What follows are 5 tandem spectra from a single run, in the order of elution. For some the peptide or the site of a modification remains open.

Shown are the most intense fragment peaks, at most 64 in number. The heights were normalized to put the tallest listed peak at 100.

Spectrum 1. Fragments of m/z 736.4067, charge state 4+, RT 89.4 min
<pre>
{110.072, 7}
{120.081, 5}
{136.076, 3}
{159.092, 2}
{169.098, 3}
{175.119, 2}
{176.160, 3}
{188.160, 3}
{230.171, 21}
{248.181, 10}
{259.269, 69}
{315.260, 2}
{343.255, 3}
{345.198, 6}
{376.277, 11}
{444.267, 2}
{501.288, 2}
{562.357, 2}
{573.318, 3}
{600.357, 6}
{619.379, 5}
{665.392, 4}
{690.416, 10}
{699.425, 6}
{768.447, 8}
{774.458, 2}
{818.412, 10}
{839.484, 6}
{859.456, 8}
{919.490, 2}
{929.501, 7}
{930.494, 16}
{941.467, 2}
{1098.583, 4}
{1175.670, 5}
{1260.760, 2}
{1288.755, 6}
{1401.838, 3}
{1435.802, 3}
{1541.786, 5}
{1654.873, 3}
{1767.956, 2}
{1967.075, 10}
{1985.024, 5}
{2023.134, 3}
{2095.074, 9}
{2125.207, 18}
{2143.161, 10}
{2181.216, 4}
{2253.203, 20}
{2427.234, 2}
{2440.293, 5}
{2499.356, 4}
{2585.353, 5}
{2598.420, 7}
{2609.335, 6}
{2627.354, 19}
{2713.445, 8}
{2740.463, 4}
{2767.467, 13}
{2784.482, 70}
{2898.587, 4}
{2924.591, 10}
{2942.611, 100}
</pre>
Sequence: (+229.16)-DVSTADK(+229.16)LITLSIGENDAGWK(+229.16) plus a sodium ion in place of a proton (+21.982 Da), site not determined
Posterior probability: 0.90
Lower-ranked matches: none
Organism: Bacillus subtilis
Fragment ions:
<pre>
{110.072, 7} "unknown"
{120.081, 5} "unknown"
{136.076, 3} "unknown"
{159.092, 2} "imm W"
{169.098, 3} "unknown"
{175.119, 2} "unknown"
{176.160, 3} "unknown"
{188.160, 3} "unknown"
{230.171, 21} "intact tag"
{248.181, 10} "unknown"
{259.269, 69} "unknown"
{315.260, 2} "unknown"
{343.255, 3} "unknown"
{345.198, 6} "b1"
{376.277, 11} "y1"
{444.267, 2} "b2"
{501.288, 2} "unknown"
{562.357, 2} "y2"
{573.318, 3} "unknown"
{600.357, 6} "unknown"
{619.379, 5} "y3"
{665.392, 4} "unknown"
{690.416, 10} "y4"
{699.425, 6} "unknown"
{768.447, 8} "unknown"
{774.458, 2} "unknown"
{818.412, 10} "b6"
{839.484, 6} "unknown"
{859.456, 8} "unknown"
{919.490, 2} "y6"
{929.501, 7} "unknown"
{930.494, 16} "unknown"
{941.467, 2} "unknown"
{1098.583, 4} "unknown"
{1175.670, 5} "b7"
{1260.760, 2} "a8"
{1288.755, 6} "b8"
{1401.838, 3} "b9"
{1435.802, 3} "unknown"
{1541.786, 5} "y12"
{1654.873, 3} "y13"
{1767.956, 2} "y14"
{1967.075, 10} "unknown"
{1985.024, 5} "unknown"
{2023.134, 3} "unknown"
{2095.074, 9} "unknown"
{2125.207, 18} "y15"
{2143.161, 10} "unknown"
{2181.216, 4} "unknown"
{2253.203, 20} "b17"
{2427.234, 2} "unknown"
{2440.293, 5} "unknown"
{2499.356, 4} "y19"
{2585.353, 5} "unknown"
{2598.420, 7} "y20"
{2609.335, 6} "unknown"
{2627.354, 19} "unknown"
{2713.445, 8} "unknown"
{2740.463, 4} "unknown"
{2767.467, 13} "unknown"
{2784.482, 70} "unknown"
{2898.587, 4} "unknown"
{2924.591, 10} "unknown"
{2942.611, 100} "precursor"
</pre>

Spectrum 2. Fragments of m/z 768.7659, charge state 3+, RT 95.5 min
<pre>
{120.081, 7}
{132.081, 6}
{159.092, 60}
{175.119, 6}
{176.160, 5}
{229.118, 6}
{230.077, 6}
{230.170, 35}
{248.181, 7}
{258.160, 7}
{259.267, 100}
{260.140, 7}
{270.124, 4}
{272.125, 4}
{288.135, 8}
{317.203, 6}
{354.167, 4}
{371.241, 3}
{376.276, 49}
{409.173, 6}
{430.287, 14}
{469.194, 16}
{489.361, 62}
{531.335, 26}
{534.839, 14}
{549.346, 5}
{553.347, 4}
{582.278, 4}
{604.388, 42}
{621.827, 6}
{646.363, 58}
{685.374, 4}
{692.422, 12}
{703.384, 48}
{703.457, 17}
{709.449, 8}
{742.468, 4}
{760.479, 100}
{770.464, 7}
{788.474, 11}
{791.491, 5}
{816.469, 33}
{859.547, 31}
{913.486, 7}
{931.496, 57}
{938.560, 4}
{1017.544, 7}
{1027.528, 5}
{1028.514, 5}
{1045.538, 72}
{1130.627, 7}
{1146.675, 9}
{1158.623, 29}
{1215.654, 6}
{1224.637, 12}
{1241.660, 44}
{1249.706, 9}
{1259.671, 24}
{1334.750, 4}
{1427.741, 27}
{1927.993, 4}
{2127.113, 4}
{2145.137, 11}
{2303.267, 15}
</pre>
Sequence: (+229.16)-SLTN(+0.98)GIDNITWVGVDLK(+229.16)
Posterior probability: 0.99
Lower-ranked matches: none
Monoisotopic mass: 2303.2779 Da | Organism: Bacillus subtilis
Fragment ions:
<pre>
{120.081, 7} "unknown"
{132.081, 6} "unknown"
{159.092, 60} "imm W"
{175.119, 6} "unknown"
{176.160, 5} "unknown"
{229.118, 6} "internal ID"
{230.077, 6} "internal DN"
{230.170, 35} "intact tag"
{248.181, 7} "unknown"
{258.160, 7} "unknown"
{259.267, 100} "unknown"
{260.140, 7} "internal TW-CO"
{270.124, 4} "internal TW-H2O"
{272.125, 4} "internal GVD"
{288.135, 8} "internal TW"
{317.203, 6} "b1"
{354.167, 4} "unknown"
{371.241, 3} "unknown"
{376.276, 49} "y1"
{409.173, 6} "unknown"
{430.287, 14} "b2"
{469.194, 16} "unknown"
{489.361, 62} "y2"
{531.335, 26} "b3"
{534.839, 14} "unknown"
{549.346, 5} "unknown"
{553.347, 4} "unknown"
{582.278, 4} "unknown"
{604.388, 42} "y3"
{621.827, 6} "unknown"
{646.363, 58} "b4"
{685.374, 4} "b5-H2O"
{692.422, 12} "unknown"
{703.384, 48} "b5"
{703.457, 17} "y4"
{709.449, 8} "unknown"
{742.468, 4} "y5-H2O"
{760.479, 100} "y5"
{770.464, 7} "unknown"
{788.474, 11} "a6"
{791.491, 5} "unknown"
{816.469, 33} "b6"
{859.547, 31} "y6"
{913.486, 7} "b7-H2O"
{931.496, 57} "b7"
{938.560, 4} "unknown"
{1017.544, 7} "a8"
{1027.528, 5} "b8-H2O"
{1028.514, 5} "b8-NH3"
{1045.538, 72} "b8"
{1130.627, 7} "a9"
{1146.675, 9} "y8"
{1158.623, 29} "b9"
{1215.654, 6} "unknown"
{1224.637, 12} "unknown"
{1241.660, 44} "b10-H2O"
{1249.706, 9} "unknown"
{1259.671, 24} "b10"
{1334.750, 4} "unknown"
{1427.741, 27} "b11-H2O"
{1927.993, 4} "unknown"
{2127.113, 4} "unknown"
{2145.137, 11} "unknown"
{2303.267, 15} "unknown"
</pre>

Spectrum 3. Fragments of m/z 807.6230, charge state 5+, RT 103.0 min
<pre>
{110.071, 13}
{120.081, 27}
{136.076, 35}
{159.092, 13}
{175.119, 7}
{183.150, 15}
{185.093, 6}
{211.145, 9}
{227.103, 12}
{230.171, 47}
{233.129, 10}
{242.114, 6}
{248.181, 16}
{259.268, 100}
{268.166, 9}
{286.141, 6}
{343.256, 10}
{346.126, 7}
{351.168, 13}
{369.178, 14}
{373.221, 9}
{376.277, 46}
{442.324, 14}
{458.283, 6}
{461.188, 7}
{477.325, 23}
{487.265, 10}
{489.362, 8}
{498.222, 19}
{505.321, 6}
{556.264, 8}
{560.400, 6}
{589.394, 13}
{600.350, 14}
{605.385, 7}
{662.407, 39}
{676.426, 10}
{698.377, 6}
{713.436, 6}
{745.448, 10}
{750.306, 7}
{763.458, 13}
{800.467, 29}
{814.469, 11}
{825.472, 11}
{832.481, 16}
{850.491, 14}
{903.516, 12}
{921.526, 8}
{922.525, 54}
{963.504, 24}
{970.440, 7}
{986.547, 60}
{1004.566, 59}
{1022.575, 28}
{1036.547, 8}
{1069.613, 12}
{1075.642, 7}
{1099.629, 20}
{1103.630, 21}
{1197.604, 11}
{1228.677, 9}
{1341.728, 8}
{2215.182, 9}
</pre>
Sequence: (+229.16)-IVFSSSATVYGVPETSPITEDFPLGATNPYGQTK(+229.16) at M+2
Posterior probability: 0.60
Lower-ranked matches: (+229.16)-IVFSSSATVYGVPETSPITEDFPLGATN(+0.98)PYGQTK(+229.16) at M+1, 0.30
Organism: Bacillus subtilis
Fragment ions for the first candidate:
<pre>
{110.071, 13} "unknown"
{120.081, 27} "imm F"
{136.076, 35} "imm Y"
{159.092, 13} "unknown"
{175.119, 7} "unknown"
{183.150, 15} "internal PI-CO"
{185.093, 6} "internal SP"
{211.145, 9} "internal PI"
{227.103, 12} "internal PE"
{230.171, 47} "intact tag"
{233.129, 10} "unknown"
{242.114, 6} "unknown"
{248.181, 16} "unknown"
{259.268, 100} "unknown"
{268.166, 9} "internal PLG"
{286.141, 6} "internal TSP"
{343.256, 10} "b1"
{346.126, 7} "internal TED"
{351.168, 13} "unknown"
{369.178, 14} "unknown"
{373.221, 9} "unknown"
{376.277, 46} "y1"
{442.324, 14} "b2"
{458.283, 6} "unknown"
{461.188, 7} "unknown"
{477.325, 23} "y2"
{487.265, 10} "unknown"
{489.362, 8} "unknown"
{498.222, 19} "unknown"
{505.321, 6} "unknown"
{556.264, 8} "internal PITED"
{560.400, 6} "unknown"
{589.394, 13} "b3"
{600.350, 14} "unknown"
{605.385, 7} "y3"
{662.407, 39} "y4"
{676.426, 10} "b4"
{698.377, 6} "unknown"
{713.436, 6} "unknown"
{745.448, 10} "b5-H2O"
{750.306, 7} "unknown"
{763.458, 13} "b5"
{800.467, 29} "unknown"
{814.469, 11} "unknown"
{825.472, 11} "y5"
{832.481, 16} "b6-H2O"
{850.491, 14} "b6"
{903.516, 12} "b7-H2O"
{921.526, 8} "b7"
{922.525, 54} "y6"
{963.504, 24} "unknown"
{970.440, 7} "unknown"
{986.547, 60} "unknown"
{1004.566, 59} "b8-H2O"
{1022.575, 28} "b8"
{1036.547, 8} "unknown"
{1069.613, 12} "unknown"
{1075.642, 7} "unknown"
{1099.629, 20} "unknown"
{1103.630, 21} "b9-H2O"
{1197.604, 11} "unknown"
{1228.677, 9} "unknown"
{1341.728, 8} "b11"
{2215.182, 9} "unknown"
</pre>

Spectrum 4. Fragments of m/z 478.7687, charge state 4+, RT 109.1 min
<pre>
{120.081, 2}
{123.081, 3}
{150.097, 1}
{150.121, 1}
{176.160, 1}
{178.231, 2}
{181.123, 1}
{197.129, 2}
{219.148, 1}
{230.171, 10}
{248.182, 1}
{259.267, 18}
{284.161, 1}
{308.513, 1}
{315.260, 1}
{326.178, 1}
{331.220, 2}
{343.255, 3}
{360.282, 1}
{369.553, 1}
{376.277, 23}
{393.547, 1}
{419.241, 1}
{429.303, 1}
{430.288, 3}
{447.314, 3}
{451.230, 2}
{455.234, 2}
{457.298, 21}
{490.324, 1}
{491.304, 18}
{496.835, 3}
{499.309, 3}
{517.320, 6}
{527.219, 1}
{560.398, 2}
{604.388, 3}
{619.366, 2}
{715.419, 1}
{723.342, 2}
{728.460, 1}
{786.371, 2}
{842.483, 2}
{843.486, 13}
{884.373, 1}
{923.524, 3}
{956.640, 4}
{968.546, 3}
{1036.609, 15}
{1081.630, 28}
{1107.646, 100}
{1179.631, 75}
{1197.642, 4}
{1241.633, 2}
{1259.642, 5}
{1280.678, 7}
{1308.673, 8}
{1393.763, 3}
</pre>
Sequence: (+229.16)-LNPVFLLDEIDK(+229.16) plus a calcium ion in place of two protons (+37.947 Da), site not determined
Posterior probability: 0.90
Lower-ranked matches: none
Organism: Bacillus subtilis
Fragment ions:
<pre>
{120.081, 2} "imm F"
{123.081, 3} "unknown"
{150.097, 1} "unknown"
{150.121, 1} "unknown"
{176.160, 1} "unknown"
{178.231, 2} "unknown"
{181.123, 1} "unknown"
{197.129, 2} "unknown"
{219.148, 1} "unknown"
{230.171, 10} "intact tag"
{248.182, 1} "unknown"
{259.267, 18} "unknown"
{284.161, 1} "unknown"
{308.513, 1} "unknown"
{315.260, 1} "a1"
{326.178, 1} "unknown"
{331.220, 2} "unknown"
{343.255, 3} "b1"
{360.282, 1} "unknown"
{369.553, 1} "unknown"
{376.277, 23} "y1"
{393.547, 1} "unknown"
{419.241, 1} "unknown"
{429.303, 1} "a2"
{430.288, 3} "unknown"
{447.314, 3} "unknown"
{451.230, 2} "unknown"
{455.234, 2} "unknown"
{457.298, 21} "b2"
{490.324, 1} "unknown"
{491.304, 18} "y2"
{496.835, 3} "unknown"
{499.309, 3} "unknown"
{517.320, 6} "unknown"
{527.219, 1} "internal FLLD(+37.95)"
{560.398, 2} "unknown"
{604.388, 3} "y3"
{619.366, 2} "unknown"
{715.419, 1} "y4-H2O"
{723.342, 2} "internal PVFLLD(+37.95)"
{728.460, 1} "unknown"
{786.371, 2} "unknown"
{842.483, 2} "unknown"
{843.486, 13} "unknown"
{884.373, 1} "unknown"
{923.524, 3} "unknown"
{956.640, 4} "unknown"
{968.546, 3} "unknown"
{1036.609, 15} "unknown"
{1081.630, 28} "unknown"
{1107.646, 100} "unknown"
{1179.631, 75} "b8"
{1197.642, 4} "unknown"
{1241.633, 2} "y8-H2O"
{1259.642, 5} "y8"
{1280.678, 7} "a9"
{1308.673, 8} "b9"
{1393.763, 3} "unknown"
</pre>

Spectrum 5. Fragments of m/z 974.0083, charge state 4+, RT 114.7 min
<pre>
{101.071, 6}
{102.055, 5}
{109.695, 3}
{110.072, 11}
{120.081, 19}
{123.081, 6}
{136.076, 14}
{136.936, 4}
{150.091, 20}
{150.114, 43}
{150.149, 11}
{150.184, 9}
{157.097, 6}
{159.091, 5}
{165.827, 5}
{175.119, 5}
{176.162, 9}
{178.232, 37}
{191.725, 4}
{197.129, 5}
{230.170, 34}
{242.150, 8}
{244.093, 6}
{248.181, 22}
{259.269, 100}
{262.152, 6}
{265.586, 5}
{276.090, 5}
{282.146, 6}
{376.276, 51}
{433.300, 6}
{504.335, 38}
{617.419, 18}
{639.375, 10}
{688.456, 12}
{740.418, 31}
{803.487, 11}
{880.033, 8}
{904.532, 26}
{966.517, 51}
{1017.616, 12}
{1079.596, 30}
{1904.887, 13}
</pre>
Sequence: (+229.16)-YVFTPEIFM(+15.99)YLEEQQVGAGGEIQLTDAIQK(+229.16) at M+1
Posterior probability: 0.80
Lower-ranked matches: something else, 0.20
Fragment ions:
<pre>
{101.071, 6} "imm Q"
{102.055, 5} "imm E"
{109.695, 3} "unknown"
{110.072, 11} "unknown"
{120.081, 19} "imm F"
{123.081, 6} "unknown"
{136.076, 14} "imm Y"
{136.936, 4} "unknown"
{150.091, 20} "unknown"
{150.114, 43} "unknown"
{150.149, 11} "unknown"
{150.184, 9} "unknown"
{157.097, 6} "internal VG"
{159.091, 5} "unknown"
{165.827, 5} "unknown"
{175.119, 5} "unknown"
{176.162, 9} "unknown"
{178.232, 37} "unknown"
{191.725, 4} "unknown"
{197.129, 5} "unknown"
{230.170, 34} "intact tag"
{242.150, 8} "internal IQ"
{244.093, 6} "internal GGE"
{248.181, 22} "unknown"
{259.269, 100} "unknown"
{262.152, 6} "unknown"
{265.586, 5} "unknown"
{276.090, 5} "unknown"
{282.146, 6} "unknown"
{376.276, 51} "y1"
{433.300, 6} "unknown"
{504.335, 38} "y2"
{617.419, 18} "y3"
{639.375, 10} "b3"
{688.456, 12} "y4"
{740.418, 31} "b4"
{803.487, 11} "y5"
{880.033, 8} "unknown"
{904.532, 26} "y6"
{966.517, 51} "b6"
{1017.616, 12} "y7"
{1079.596, 30} "b7"
{1904.887, 13} "unknown"
</pre>

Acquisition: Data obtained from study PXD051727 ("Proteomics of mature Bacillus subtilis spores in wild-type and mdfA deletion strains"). Origin (species): Bacillus subtilis PY79. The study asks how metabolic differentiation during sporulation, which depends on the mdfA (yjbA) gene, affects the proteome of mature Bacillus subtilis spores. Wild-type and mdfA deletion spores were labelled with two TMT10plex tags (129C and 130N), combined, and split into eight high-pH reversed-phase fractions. Recorded for this sample: strain: PY79; material: mature spores; extract: high pH reversed-phase peptide fraction; fraction: 5. Enzyme: trypsin. For these measurements the instrument was Orbitrap Fusion.